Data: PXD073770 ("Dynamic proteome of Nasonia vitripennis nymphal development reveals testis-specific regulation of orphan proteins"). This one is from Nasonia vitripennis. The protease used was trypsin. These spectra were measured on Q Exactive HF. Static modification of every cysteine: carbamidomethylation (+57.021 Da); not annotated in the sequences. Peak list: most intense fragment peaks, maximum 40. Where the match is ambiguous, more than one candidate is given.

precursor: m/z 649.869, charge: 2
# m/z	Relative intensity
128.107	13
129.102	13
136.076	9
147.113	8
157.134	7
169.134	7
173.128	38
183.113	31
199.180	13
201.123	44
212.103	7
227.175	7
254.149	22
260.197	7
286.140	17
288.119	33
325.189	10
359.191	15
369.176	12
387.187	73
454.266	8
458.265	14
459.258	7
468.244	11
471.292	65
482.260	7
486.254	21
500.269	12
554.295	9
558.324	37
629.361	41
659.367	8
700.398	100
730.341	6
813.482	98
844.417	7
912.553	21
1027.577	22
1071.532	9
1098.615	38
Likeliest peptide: VTADVIAASPNLK (confidence 0.99)
PTMs: none; Formula: C57H99N15O19; Calculated mass: 1297.7242 Da; Bond coverage: 10 of 12; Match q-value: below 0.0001; Residues whose order the peaks leave open: V1-T2, P10-N11
Ion assignments: y1-H2O+ (129.10), y1+ (147.11), a2+ (173.13), b2-H2O+ (183.11), b2+ (201.12), internal PN (212.10), b3-H2O+ (254.15), y2+ (260.20), internal ADV (286.14), internal TAD (288.12), internal PNL (325.19), a4+ (359.19), b4-H2O+ (369.18), b4+ (387.19), y4-NH3+ (454.27), b5-H2O+ (468.24), y4+ (471.29), b5+ (486.25), y5+ (558.32), y6+ (629.36), y7+ (700.40), y8+ (813.48), y9+ (912.55), y10+ (1027.58), y11+ (1098.62)